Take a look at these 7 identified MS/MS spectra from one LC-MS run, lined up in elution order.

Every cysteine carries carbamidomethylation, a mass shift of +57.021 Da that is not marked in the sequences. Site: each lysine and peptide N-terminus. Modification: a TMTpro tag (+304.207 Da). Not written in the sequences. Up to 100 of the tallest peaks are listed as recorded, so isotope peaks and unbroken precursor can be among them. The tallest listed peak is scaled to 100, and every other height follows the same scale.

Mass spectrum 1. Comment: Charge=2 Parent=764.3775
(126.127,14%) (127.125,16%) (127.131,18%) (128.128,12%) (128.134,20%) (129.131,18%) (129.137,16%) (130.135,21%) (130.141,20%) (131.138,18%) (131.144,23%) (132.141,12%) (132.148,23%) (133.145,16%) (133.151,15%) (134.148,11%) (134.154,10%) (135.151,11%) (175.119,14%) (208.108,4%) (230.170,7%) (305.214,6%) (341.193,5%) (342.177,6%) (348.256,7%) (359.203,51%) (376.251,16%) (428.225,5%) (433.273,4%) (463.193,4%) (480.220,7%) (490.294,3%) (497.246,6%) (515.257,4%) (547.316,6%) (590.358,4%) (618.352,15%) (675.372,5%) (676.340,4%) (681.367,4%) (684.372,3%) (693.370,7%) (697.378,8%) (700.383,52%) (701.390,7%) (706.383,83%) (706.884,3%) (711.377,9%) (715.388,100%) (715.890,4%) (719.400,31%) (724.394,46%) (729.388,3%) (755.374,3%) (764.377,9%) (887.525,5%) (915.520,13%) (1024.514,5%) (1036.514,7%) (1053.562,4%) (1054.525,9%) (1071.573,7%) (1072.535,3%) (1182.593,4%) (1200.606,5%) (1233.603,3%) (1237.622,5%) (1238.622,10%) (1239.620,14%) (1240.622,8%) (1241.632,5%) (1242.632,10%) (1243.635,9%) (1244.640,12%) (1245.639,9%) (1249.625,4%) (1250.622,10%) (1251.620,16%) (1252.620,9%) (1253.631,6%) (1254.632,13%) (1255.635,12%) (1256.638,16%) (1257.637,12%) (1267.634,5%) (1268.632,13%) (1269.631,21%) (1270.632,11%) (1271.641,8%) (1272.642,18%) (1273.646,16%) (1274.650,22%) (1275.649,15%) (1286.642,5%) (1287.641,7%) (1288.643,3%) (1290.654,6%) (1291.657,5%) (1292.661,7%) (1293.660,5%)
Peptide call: AGGGATPVSS(ph)PSR
P(correct): 0.98
Next best: none found
Modified residues: phosphorylation on S10 | Share of listed intensity explained: 50% | Protein match: Microtubule cross-linking factor 1 (MTCL1, Q9Y4B5) | Species: Homo sapiens | Neutral mass: 1526.740 Da
What each peak is: 126.127 [tag reporter] | 127.125 [tag reporter] | 127.131 [tag reporter] | 128.128 [tag reporter] | 128.134 [tag reporter] | 129.131 [tag reporter] | 129.137 [tag reporter] | 130.135 [tag reporter] | 130.141 [tag reporter] | 131.138 [tag reporter] | 131.144 [tag reporter] | 132.141 [tag reporter] | 132.148 [tag reporter] | 133.145 [tag reporter] | 133.151 [tag reporter] | 134.148 [tag reporter] | 134.154 [tag reporter] | 135.151 [tag reporter] | 175.119 [y1] | 305.214 [tag ion] | 341.193 [y3-H2O] | 342.177 [y3-NH3] | 348.256 [a1] | 359.203 [y3] | 376.251 [b1] | 428.225 [y4-H3PO4] | 433.273 [b2] | 490.294 [b3] | 515.257 [y5-H3PO4] | 547.316 [b4] | 590.358 [a5] | 618.352 [b5] | 711.377 [y7-H3PO4] | 715.388 [precursor-H3PO4 2+] | 715.890 [precursor-H3PO4 2+ isotope] | 719.400 [b6] | 755.374 [precursor-H2O 2+] | 764.377 [precursor 2+] | 887.525 [a8] | 915.520 [b8] | 1054.525 [y12-H3PO4] | 1071.573 [b10-H3PO4]

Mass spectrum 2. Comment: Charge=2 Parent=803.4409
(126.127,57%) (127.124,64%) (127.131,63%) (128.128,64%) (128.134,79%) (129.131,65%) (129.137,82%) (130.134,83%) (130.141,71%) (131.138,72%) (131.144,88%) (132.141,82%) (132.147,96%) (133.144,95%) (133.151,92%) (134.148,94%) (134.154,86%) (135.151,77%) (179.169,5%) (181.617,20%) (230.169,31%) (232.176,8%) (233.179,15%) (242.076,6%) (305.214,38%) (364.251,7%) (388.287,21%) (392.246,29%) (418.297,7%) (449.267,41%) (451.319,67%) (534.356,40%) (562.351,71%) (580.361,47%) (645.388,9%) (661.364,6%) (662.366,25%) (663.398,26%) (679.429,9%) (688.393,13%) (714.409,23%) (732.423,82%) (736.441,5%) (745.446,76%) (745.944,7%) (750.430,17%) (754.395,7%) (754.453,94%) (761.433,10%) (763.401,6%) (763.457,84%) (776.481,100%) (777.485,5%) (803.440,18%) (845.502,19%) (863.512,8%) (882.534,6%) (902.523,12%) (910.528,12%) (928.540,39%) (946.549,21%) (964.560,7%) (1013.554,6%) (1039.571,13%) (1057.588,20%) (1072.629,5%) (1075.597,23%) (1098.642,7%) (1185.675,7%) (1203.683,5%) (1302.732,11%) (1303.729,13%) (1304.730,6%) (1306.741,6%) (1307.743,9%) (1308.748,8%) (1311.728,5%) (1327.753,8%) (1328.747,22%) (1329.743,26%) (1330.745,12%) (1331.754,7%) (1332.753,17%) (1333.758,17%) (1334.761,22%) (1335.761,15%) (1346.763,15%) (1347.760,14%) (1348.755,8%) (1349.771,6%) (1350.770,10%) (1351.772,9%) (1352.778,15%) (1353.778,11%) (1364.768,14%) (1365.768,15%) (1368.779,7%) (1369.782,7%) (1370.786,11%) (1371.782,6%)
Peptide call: SGITS(ph)PVEK
P(correct): 0.98
Next best: none found
Modified residues: phosphorylation on S5 | Share of listed intensity explained: 72% | Protein match: Histone-lysine N-methyltransferase 2D (KMT2D, O14686) | Species: Homo sapiens | Neutral mass: 1604.867 Da
What each peak is: 126.127 [tag reporter] | 127.124 [tag reporter] | 127.131 [tag reporter] | 128.128 [tag reporter] | 128.134 [tag reporter] | 129.131 [tag reporter] | 129.137 [tag reporter] | 130.134 [tag reporter] | 130.141 [tag reporter] | 131.138 [tag reporter] | 131.144 [tag reporter] | 132.141 [tag reporter] | 132.147 [tag reporter] | 133.144 [tag reporter] | 133.151 [tag reporter] | 134.148 [tag reporter] | 134.154 [tag reporter] | 135.151 [tag reporter] | 305.214 [tag ion] | 364.251 [a1] | 392.246 [b1] | 449.267 [b2] | 451.319 [y1] | 534.356 [a3] | 562.351 [b3] | 580.361 [y2] | 645.388 [b4-H2O] | 663.398 [b4] | 679.429 [y3] | 732.423 [b5-H3PO4] | 754.453 [precursor-H3PO4 2+] | 776.481 [y4] | 777.485 [y4 isotope] | 803.440 [precursor 2+] | 845.502 [y5-H3PO4] | 928.540 [b7-H3PO4] | 946.549 [y6-H3PO4] | 1057.588 [b8-H3PO4]

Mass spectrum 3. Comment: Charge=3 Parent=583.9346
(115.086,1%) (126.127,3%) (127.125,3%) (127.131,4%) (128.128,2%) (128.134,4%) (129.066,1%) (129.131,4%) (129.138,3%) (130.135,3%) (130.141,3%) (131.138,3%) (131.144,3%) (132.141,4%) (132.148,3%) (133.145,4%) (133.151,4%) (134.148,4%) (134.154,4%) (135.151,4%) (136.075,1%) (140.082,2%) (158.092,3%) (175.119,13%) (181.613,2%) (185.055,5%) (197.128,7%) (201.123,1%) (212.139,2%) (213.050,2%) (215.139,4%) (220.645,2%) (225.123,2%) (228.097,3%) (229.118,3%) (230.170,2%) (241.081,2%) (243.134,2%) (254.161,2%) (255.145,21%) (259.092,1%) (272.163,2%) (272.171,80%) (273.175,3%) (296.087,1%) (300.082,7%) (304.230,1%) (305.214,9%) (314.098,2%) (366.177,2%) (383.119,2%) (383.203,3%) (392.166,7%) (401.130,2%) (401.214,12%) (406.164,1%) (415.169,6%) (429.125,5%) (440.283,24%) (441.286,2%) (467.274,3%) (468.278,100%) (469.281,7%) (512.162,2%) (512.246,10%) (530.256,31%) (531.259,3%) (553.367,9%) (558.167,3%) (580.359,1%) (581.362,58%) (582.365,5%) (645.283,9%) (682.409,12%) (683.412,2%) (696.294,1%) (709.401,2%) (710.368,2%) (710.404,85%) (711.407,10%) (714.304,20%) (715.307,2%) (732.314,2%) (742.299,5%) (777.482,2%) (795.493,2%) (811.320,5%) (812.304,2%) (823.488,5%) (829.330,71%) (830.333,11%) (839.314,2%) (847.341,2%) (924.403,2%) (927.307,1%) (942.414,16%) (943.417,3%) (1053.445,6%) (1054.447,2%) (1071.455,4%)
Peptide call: YIEIDS(ph)DEEPR
P(correct): 0.99
Next best: none found
Modified residues: phosphorylation on S6 | Share of listed intensity explained: 87% | Protein match: Protein SDA1 homolog (SDAD1, Q9NVU7) | Species: Homo sapiens | Neutral mass: 1748.782 Da
What each peak is: 126.127 [tag reporter] | 127.125 [tag reporter] | 127.131 [tag reporter] | 128.128 [tag reporter] | 128.134 [tag reporter] | 129.131 [tag reporter] | 129.138 [tag reporter] | 130.135 [tag reporter] | 130.141 [tag reporter] | 131.138 [tag reporter] | 131.144 [tag reporter] | 132.141 [tag reporter] | 132.148 [tag reporter] | 133.145 [tag reporter] | 133.151 [tag reporter] | 134.148 [tag reporter] | 134.154 [tag reporter] | 135.151 [tag reporter] | 136.075 [Imm-Y] | 158.092 [y1-NH3] | 175.119 [y1] | 201.123 [int ID-CO] | 215.139 [int IE-CO] | 225.123 [int IE-H2O] | 229.118 [int ID] | 241.081 [int EE-H2O] | 243.134 [int IE] | 254.161 [y2-H2O] | 255.145 [y2-NH3] | 259.092 [int EE] | 272.171 [y2] | 273.175 [y2 isotope] | 305.214 [tag ion] | 383.203 [y3-H2O] | 401.214 [y3] | 415.169 [y7-H3PO4 2+] | 440.283 [a1] | 441.286 [a1 isotope] | 468.278 [b1] | 469.281 [b1 isotope] | 512.246 [y4-H2O] | 530.256 [y4] | 531.259 [y4 isotope] | 553.367 [a2] | 581.362 [b2] | 582.365 [b2 isotope] | 645.283 [y5] | 682.409 [a3] | 683.412 [a3 isotope] | 710.404 [b3] | 711.407 [b3 isotope] | 714.304 [y6-H3PO4] | 715.307 [y6-H3PO4 isotope] | 795.493 [a4] | 823.488 [b4] | 829.330 [y7-H3PO4] | 830.333 [y7-H3PO4 isotope] | 927.307 [y7] | 942.414 [y8-H3PO4] | 943.417 [y8-H3PO4 isotope] | 1071.455 [y9-H3PO4]

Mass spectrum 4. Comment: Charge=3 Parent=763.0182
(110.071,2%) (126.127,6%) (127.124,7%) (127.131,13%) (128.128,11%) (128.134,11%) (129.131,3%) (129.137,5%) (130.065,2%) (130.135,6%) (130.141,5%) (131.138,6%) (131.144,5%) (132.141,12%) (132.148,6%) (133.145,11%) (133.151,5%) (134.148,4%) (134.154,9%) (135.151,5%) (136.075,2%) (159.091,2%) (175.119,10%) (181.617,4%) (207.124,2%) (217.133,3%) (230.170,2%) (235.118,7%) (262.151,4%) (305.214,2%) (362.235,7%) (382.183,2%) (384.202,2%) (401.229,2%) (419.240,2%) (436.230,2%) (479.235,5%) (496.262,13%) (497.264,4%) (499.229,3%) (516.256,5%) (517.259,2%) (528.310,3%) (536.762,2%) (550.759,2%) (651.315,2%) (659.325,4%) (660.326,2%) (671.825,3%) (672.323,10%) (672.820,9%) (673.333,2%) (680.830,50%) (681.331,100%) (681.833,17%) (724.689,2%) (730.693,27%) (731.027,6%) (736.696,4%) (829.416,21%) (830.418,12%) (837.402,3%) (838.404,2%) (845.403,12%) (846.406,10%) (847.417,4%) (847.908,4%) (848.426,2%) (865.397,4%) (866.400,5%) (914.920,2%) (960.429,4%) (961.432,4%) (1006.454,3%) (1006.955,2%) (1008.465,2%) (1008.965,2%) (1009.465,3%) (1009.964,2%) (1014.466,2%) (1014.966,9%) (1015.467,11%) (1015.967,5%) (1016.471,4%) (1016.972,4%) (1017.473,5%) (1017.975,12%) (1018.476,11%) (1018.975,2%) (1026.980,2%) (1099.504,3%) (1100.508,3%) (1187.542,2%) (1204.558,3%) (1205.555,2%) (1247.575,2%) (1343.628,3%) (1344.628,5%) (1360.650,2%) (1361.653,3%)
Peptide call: GPS(ph)WDPFRDWYPHSR
P(correct): 0.99
Next best: none found
Modified residues: phosphorylation on S3 | Share of listed intensity explained: 54% | Protein match: Heat shock protein beta-1 (HSPB1, P04792) | Species: Homo sapiens | Neutral mass: 2286.033 Da
What each peak is: 110.071 [Imm-H] | 126.127 [tag reporter] | 127.124 [tag reporter] | 127.131 [tag reporter] | 128.128 [tag reporter] | 128.134 [tag reporter] | 129.131 [tag reporter] | 129.137 [tag reporter] | 130.135 [tag reporter] | 130.141 [tag reporter] | 131.138 [tag reporter] | 131.144 [tag reporter] | 132.141 [tag reporter] | 132.148 [tag reporter] | 133.145 [tag reporter] | 133.151 [tag reporter] | 134.148 [tag reporter] | 134.154 [tag reporter] | 135.151 [tag reporter] | 136.075 [Imm-Y] | 159.091 [Imm-W] | 175.119 [y1] | 262.151 [y2] | 305.214 [tag ion] | 362.235 [b1] | 382.183 [y3-NH3] | 401.229 [int PFR] | 479.235 [y4-NH3] | 496.262 [y4] | 497.264 [y4 isotope] | 516.256 [int DPFR] | 517.259 [int DPFR isotope] | 528.310 [b3-H3PO4] | 659.325 [y5] | 660.326 [y5 isotope] | 671.825 [y10-H2O 2+] | 672.323 [y10-NH3 2+] | 672.820 [y10-NH3 2+ isotope] | 680.830 [y10 2+] | 829.416 [b5-H3PO4] | 830.418 [b5-H3PO4 isotope] | 845.403 [y6] | 846.406 [y6 isotope] | 865.397 [int PFRDWY] | 866.400 [int PFRDWY isotope] | 960.429 [y7] | 961.432 [y7 isotope] | 1099.504 [y8-NH3] | 1100.508 [y8-NH3 isotope] | 1343.628 [y10-NH3] | 1360.650 [y10] | 1361.653 [y10 isotope]

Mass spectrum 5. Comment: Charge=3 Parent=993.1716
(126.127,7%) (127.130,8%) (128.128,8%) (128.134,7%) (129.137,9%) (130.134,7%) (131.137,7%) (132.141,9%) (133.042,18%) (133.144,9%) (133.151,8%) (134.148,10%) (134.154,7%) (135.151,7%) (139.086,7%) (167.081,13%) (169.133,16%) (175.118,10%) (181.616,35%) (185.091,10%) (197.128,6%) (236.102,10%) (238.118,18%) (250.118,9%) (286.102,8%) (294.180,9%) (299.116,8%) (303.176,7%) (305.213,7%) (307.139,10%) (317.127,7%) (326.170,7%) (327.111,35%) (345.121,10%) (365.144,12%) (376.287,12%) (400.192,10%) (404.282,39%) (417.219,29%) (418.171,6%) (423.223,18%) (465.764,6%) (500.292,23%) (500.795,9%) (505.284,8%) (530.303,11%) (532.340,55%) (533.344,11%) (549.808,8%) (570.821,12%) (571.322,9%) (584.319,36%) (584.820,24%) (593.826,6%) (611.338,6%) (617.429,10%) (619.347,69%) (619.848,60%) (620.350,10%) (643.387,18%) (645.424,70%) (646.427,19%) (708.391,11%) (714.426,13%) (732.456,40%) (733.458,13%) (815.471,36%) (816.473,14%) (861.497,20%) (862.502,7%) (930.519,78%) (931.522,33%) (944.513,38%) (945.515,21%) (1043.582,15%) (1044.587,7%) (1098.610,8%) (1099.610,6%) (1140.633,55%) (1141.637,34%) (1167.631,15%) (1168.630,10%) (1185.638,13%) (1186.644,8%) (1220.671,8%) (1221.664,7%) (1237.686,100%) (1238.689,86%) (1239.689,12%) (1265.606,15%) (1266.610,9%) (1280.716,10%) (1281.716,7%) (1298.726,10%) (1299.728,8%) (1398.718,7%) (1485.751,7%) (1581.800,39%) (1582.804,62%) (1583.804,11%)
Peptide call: VQLSES(ph)PASLPSCPPVETALINQR
P(correct): 0.99
Next best: none found
Modified residues: phosphorylation on S6 | Share of listed intensity explained: 83% | Protein match: Isoform 2 of Autophagy-related protein 2 homolog A (ATG2A, Q2TAZ0-3) | Species: Homo sapiens | Neutral mass: 2976.493 Da
What each peak is: 126.127 [tag reporter] | 127.130 [tag reporter] | 128.128 [tag reporter] | 128.134 [tag reporter] | 129.137 [tag reporter] | 130.134 [tag reporter] | 131.137 [tag reporter] | 132.141 [tag reporter] | 133.042 [Imm-C(cam)] | 133.144 [tag reporter] | 133.151 [tag reporter] | 134.148 [tag reporter] | 134.154 [tag reporter] | 135.151 [tag reporter] | 167.081 [int PS-H2O] | 169.133 [int PV-CO] | 175.118 [y1] | 185.091 [int PS] | 197.128 [int PV] | 294.180 [int PPV] | 303.176 [y2] | 305.213 [tag ion] | 326.170 [int PVE] | 327.111 [int PSC-H2O] | 345.121 [int PSC] | 376.287 [a1] | 400.192 [y3-NH3] | 404.282 [b1] | 417.219 [y3] | 423.223 [int PPVE] | 530.303 [y4] | 532.340 [b2] | 533.344 [b2 isotope] | 570.821 [y10 2+] | 571.322 [y10 2+ isotope] | 611.338 [int PVETAL] | 617.429 [a3] | 619.347 [y11 2+] | 619.848 [y11 2+ isotope] | 620.350 [y11 2+ 2nd isotope] | 643.387 [y5] | 645.424 [b3] | 646.427 [b3 isotope] | 714.426 [y6] | 732.456 [b4] | 733.458 [b4 isotope] | 815.471 [y7] | 816.473 [y7 isotope] | 861.497 [b5] | 862.502 [b5 isotope] | 930.519 [b6-H3PO4] | 931.522 [b6-H3PO4 isotope] | 944.513 [y8] | 945.515 [y8 isotope] | 1043.582 [y9] | 1044.587 [y9 isotope] | 1098.610 [b8-H3PO4] | 1099.610 [b8-H3PO4 isotope] | 1140.633 [y10] | 1141.637 [y10 isotope] | 1185.638 [b9-H3PO4] | 1186.644 [b9-H3PO4 isotope] | 1220.671 [y11-NH3] | 1221.664 [y11-NH3 isotope] | 1237.686 [y11] | 1238.689 [y11 isotope] | 1239.689 [y11 2nd isotope] | 1265.606 [b9-H2O] | 1266.610 [b9-H2O isotope] | 1298.726 [b10-H3PO4] | 1299.728 [b10-H3PO4 isotope] | 1581.800 [y14] | 1582.804 [y14 isotope] | 1583.804 [y14 2nd isotope]

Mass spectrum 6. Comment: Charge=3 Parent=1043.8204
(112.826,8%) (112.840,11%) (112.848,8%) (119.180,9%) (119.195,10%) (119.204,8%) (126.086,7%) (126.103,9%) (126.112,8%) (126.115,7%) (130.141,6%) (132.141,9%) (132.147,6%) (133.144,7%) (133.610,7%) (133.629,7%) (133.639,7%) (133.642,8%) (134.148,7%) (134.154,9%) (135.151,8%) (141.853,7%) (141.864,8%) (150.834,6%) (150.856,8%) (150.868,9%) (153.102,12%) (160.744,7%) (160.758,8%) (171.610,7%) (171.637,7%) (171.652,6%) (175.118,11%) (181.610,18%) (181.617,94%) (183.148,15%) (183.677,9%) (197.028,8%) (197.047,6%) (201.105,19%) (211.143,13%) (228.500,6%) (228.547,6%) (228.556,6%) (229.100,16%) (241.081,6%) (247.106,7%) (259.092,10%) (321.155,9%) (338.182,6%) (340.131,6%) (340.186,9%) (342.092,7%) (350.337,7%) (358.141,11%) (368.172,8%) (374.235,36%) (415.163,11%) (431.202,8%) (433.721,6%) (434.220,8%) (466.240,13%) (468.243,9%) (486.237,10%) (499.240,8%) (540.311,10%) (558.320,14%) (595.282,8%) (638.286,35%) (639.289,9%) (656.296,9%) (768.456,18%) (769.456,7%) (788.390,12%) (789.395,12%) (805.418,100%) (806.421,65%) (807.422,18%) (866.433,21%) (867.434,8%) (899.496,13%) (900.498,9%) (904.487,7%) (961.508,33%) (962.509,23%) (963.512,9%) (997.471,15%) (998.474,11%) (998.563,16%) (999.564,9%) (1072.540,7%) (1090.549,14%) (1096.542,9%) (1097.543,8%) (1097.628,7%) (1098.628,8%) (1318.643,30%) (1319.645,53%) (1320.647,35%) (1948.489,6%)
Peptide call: S(ph)PSPLMVVDNEEEPMEGVPLEQYR
P(correct): 0.99
Next best: none found
Modified residues: phosphorylation on S1 | Share of listed intensity explained: 53% | Protein match: INO80 complex subunit B (INO80B, Q9C086) | Species: Homo sapiens | Neutral mass: 3128.439 Da
What each peak is: 126.115 [tag reporter] | 130.141 [tag reporter] | 132.141 [tag reporter] | 132.147 [tag reporter] | 133.144 [tag reporter] | 134.148 [tag reporter] | 134.154 [tag reporter] | 135.151 [tag reporter] | 175.118 [y1] | 321.155 [y2-NH3] | 338.182 [y2] | 340.131 [int EPM-H2O] | 340.186 [int PLE] | 358.141 [int EPM] | 415.163 [int PMEG] | 466.240 [y3] | 468.243 [int PLEQ] | 558.320 [b3-H3PO4] | 595.282 [y4] | 638.286 [b3-H2O] | 639.289 [b3-H2O isotope] | 656.296 [b3] | 768.456 [b5-H3PO4] | 769.456 [b5-H3PO4 isotope] | 788.390 [y6-NH3] | 789.395 [y6-NH3 isotope] | 805.418 [y6] | 806.421 [y6 isotope] | 807.422 [y6 2nd isotope] | 866.433 [b5] | 867.434 [b5 isotope] | 899.496 [b6-H3PO4] | 900.498 [b6-H3PO4 isotope] | 904.487 [y7] | 961.508 [y8] | 962.509 [y8 isotope] | 963.512 [y8 2nd isotope] | 997.471 [b6] | 998.474 [b6 isotope] | 998.563 [b7-H3PO4] | 999.564 [b7-H3PO4 isotope] | 1072.540 [y9-H2O] | 1090.549 [y9] | 1096.542 [b7] | 1097.543 [b7 isotope] | 1097.628 [b8-H3PO4] | 1098.628 [b8-H3PO4 isotope] | 1318.643 [y11]

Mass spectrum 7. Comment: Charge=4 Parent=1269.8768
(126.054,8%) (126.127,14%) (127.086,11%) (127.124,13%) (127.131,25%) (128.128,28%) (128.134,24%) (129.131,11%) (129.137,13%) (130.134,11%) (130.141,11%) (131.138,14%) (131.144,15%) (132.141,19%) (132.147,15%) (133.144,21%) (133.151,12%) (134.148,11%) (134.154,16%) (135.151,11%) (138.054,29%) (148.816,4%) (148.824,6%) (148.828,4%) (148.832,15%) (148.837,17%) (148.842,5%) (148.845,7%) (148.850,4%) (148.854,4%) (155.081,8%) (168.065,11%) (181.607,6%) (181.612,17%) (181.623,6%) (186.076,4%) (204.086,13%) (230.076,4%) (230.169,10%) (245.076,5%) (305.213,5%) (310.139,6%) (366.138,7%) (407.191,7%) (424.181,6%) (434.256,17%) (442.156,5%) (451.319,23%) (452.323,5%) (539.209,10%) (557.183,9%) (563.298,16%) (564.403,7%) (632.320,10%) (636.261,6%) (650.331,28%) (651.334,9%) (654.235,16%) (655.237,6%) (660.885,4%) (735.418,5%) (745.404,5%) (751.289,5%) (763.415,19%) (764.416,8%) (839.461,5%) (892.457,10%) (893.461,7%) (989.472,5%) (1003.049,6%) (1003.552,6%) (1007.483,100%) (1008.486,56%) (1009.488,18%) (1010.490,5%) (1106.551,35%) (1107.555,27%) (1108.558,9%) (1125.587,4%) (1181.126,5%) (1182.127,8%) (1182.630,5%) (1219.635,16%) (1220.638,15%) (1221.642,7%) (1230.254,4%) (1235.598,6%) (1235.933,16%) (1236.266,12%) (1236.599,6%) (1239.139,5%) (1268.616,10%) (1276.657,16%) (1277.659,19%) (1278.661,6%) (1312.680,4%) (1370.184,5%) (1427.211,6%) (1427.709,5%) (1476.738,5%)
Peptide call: EESLEDVLGPPPDNDDVVNDFDIEDEVVEVENREENLLK
P(correct): 0.90
Next best: none found
Modified residues: only the fixed ones | Share of listed intensity explained: 74% | Protein match: Ubiquitin-like domain-containing CTD phosphatase 1 (UBLCP1, Q8WVY7) | Species: Homo sapiens | Neutral mass: 5075.478 Da
What each peak is: 126.127 [tag reporter] | 127.086 [int GP-CO] | 127.124 [tag reporter] | 127.131 [tag reporter] | 128.128 [tag reporter] | 128.134 [tag reporter] | 129.131 [tag reporter] | 129.137 [tag reporter] | 130.134 [tag reporter] | 130.141 [tag reporter] | 131.138 [tag reporter] | 131.144 [tag reporter] | 132.141 [tag reporter] | 132.147 [tag reporter] | 133.144 [tag reporter] | 133.151 [tag reporter] | 134.148 [tag reporter] | 134.154 [tag reporter] | 135.151 [tag reporter] | 155.081 [int GP] | 230.076 [int DN] | 245.076 [int ED] | 305.213 [tag ion] | 310.139 [int PPD] | 407.191 [int PPPD] | 424.181 [int PPDN] | 434.256 [b1] | 442.156 [int PDND] | 451.319 [y1] | 452.323 [y1 isotope] | 539.209 [int PPDND] | 557.183 [int PDNDD] | 563.298 [b2] | 564.403 [y2] | 632.320 [b3-H2O] | 636.261 [int PPPDND] | 650.331 [b3] | 651.334 [b3 isotope] | 654.235 [int PPDNDD] | 655.237 [int PPDNDD isotope] | 735.418 [a4] | 745.404 [b4-H2O] | 763.415 [b4] | 764.416 [b4 isotope] | 892.457 [b5] | 893.461 [b5 isotope] | 989.472 [b6-H2O] | 1007.483 [b6] | 1008.486 [b6 isotope] | 1009.488 [b6 2nd isotope] | 1010.490 [b6 3rd isotope] | 1106.551 [b7] | 1107.555 [b7 isotope] | 1108.558 [b7 2nd isotope] | 1181.126 [y17 2+] | 1219.635 [b8] | 1220.638 [b8 isotope] | 1221.642 [b8 2nd isotope] | 1276.657 [b9] | 1277.659 [b9 isotope] | 1278.661 [b9 2nd isotope]

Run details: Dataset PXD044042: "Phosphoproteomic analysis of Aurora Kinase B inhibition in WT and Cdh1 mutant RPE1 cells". The sample under study is from Homo sapiens. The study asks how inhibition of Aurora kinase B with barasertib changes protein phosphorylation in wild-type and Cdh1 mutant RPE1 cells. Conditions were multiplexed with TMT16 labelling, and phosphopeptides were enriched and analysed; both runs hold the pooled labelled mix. Recorded for this sample: strain: RPE1; material: cells; tmt mix: wild type and Cdh1 mutant, barasertib and untreated. Enzyme: trypsin. MS/MS on Orbitrap Eclipse, fragmentation by HCD.